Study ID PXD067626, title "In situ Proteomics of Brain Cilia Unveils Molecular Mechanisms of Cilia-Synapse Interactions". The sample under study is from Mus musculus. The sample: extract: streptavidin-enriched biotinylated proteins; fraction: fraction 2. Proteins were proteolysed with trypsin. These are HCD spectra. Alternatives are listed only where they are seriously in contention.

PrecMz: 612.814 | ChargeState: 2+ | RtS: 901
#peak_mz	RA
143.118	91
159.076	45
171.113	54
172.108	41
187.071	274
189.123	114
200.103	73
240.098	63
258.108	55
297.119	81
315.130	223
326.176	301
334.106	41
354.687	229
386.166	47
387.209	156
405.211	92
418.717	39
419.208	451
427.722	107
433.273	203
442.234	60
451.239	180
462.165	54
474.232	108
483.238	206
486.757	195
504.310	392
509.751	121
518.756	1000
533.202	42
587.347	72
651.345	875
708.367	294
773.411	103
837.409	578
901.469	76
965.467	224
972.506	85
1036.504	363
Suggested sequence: [TMTpro]-QAM[Oxidation]GEQAVA
Estimated probability: 99%
Modifications: a TMTpro tag on the N-terminus and oxidation on M3
Explained intensity: 50%
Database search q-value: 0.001
Protein match: Propionyl-CoA carboxylase alpha chain, mitochondrial (Pcca, Q91ZA3)
Order taken from the database: V8-A9
Labelled peaks:
mz,ion
171.11,y2-H2O+
189.12,y2+
297.12,internal-GEQ-H2O
315.13,internal-GEQ
334.11,internal-M[Oxidation]GE
386.17,internal-GEQA
433.27,b1+
462.17,internal-M[Oxidation]GEQ
504.31,b2+
587.35,b3-CH4SO+
651.35,b3+
708.37,b4+
773.41,b5-CH4SO+
837.41,b5+
901.47,b6-CH4SO+
965.47,b6+
972.51,b7-CH4SO+
1036.50,b7+